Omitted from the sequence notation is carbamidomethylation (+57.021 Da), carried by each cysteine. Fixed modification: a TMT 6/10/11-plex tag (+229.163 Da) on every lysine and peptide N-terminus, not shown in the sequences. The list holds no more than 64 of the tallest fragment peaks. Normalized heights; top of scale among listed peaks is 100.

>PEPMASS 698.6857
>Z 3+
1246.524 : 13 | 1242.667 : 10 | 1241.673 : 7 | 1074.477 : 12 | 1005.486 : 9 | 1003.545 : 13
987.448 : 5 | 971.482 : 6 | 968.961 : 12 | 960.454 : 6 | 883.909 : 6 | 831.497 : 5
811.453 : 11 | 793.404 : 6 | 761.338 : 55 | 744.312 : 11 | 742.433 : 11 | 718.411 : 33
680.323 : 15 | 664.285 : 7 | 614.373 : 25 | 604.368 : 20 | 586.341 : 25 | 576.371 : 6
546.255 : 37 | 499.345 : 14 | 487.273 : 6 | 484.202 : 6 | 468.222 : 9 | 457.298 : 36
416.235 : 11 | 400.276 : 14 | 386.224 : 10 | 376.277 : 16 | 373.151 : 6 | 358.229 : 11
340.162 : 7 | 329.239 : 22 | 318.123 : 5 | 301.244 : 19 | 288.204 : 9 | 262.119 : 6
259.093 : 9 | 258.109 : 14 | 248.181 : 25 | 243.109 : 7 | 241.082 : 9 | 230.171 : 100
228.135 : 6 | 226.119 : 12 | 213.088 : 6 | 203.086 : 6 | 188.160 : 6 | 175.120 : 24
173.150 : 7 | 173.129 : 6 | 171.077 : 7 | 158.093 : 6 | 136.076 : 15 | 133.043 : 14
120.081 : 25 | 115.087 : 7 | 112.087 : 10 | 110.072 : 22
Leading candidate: VQFNLGN[Deamidated]SSRPSNQCR
Match probability: 99%
Elemental formula: C83[13C]4H141N28[15N]O29S
Intensity explained: 54%
Protein match: SREBP regulating gene protein (Spring1, Q8BTG6)
Residues: 61-76
Protein's organism: Mus musculus
Observed mass: 2093.035 Da
Peak labels:
175.120: y1
664.285: y5
761.338: y6
546.255: y9 2+
329.239: b1
457.298: b2
604.368: b3
718.411: b4
831.497: b5
1003.545: b7
158.093: y1-NH3
318.123: y2-NH3
744.312: y6-NH3
987.448: y8-NH3
1074.477: y9-NH3
1246.524: y11-NH3
301.244: a1
576.371: a3
228.135: internal-NL
243.109: internal-NQ
262.119: internal-FN
112.087: R-NH3 immonium
120.081: F immonium
133.043: C(cam) immonium
230.171: intact tag

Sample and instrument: Species: Mus musculus. The sample: strain: C57BL/6J; material: pancreatic islets.